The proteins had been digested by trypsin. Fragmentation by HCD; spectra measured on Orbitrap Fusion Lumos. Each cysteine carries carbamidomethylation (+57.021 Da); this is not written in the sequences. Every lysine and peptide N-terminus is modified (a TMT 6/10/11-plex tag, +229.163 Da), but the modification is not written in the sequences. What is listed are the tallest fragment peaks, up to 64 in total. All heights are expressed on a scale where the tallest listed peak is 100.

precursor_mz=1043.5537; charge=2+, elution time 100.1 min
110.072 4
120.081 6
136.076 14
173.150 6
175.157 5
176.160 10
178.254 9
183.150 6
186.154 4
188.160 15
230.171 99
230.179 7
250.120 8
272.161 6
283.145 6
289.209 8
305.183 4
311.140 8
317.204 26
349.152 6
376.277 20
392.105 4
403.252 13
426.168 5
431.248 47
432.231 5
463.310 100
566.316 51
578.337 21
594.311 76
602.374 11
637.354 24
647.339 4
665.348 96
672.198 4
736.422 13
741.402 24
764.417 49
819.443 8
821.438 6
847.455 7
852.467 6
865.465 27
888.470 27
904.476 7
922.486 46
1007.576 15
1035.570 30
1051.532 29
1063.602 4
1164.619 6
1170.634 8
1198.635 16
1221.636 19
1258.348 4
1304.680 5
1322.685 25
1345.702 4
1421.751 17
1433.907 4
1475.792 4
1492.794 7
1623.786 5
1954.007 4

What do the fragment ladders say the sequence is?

The precursor m/z of 1043.5537 at charge 2+ translates to a neutral mass of 2085.093 Da.

Here is the y series, read from the C-terminus and starting from water plus a proton (19.018):
y1 376.277: +357.259 = K(+229.16)
y2 463.310: +87.033 = S
y3 578.337: +115.027 = D
y4 741.402: +163.065 = Y
y5 888.470: +147.068 = F
y6 1051.532: +163.062 = Y
y7 1164.619: +113.087 = L/I
y8 1221.636: +57.017 = G
y9 1322.685: +101.049 = T
y10 1421.751: +99.066 = V
y11 1492.794: +71.043 = A
Subtracting the last y ion from MH+: 593.31 = a gap, left open

With a proton (1.007) as the starting point, the b ladder from the N-terminus reads:
b1 317.204: +316.197 = S with the terminal +229.16
b2 431.248: +114.044 = N
b3 594.311: +163.063 = Y
b4 665.348: +71.037 = A
b5 764.417: +99.069 = V
b6 865.465: +101.048 = T
b7 922.486: +57.021 = G
b8 1035.570: +113.084 = L/I
b9 1198.635: +163.065 = Y
b10 1345.702: +147.067 = F
b12 1623.786: +278.084 = a gap, perhaps D + Y, or M + M(+15.99)
From the final b ion to the whole peptide (MH+ minus water): 444.30 = a gap, perhaps K(+229.16) + S

Matched to SNYAVTGLYFYDSK, 2085.082 Da calc. These steps cannot tell L from I.

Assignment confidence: confident, 99%
Assigned peaks: y2 at 463.310; cleaved tag at 230.171; b4 at 665.348; b3 at 594.311; a3 at 566.316; b5 at 764.417; b2 at 431.248; b7 at 922.486; b8 at 1035.570; y6 at 1051.532; b6 at 865.465; y5 at 888.470; b1 at 317.204; y9 at 1322.685; a4 at 637.354; y4 at 741.402; y3 at 578.337; y1 at 376.277; y8 at 1221.636; y10 at 1421.751; b9 at 1198.635; a8 at 1007.576; Imm-Y at 136.076; a2 at 403.252; a5 at 736.422; a9 at 1170.634; internal YF at 311.140; a1 at 289.209; y11 at 1492.794; b7-18 at 904.476; b6-18 at 847.455; internal AVT at 272.161; y7 at 1164.619; internal NYA at 349.152; internal YF-28 at 283.145; Imm-F at 120.081; b12 at 1623.786; internal FYD at 426.168; y9-18 at 1304.680; b10 at 1345.702; b4-18 at 647.339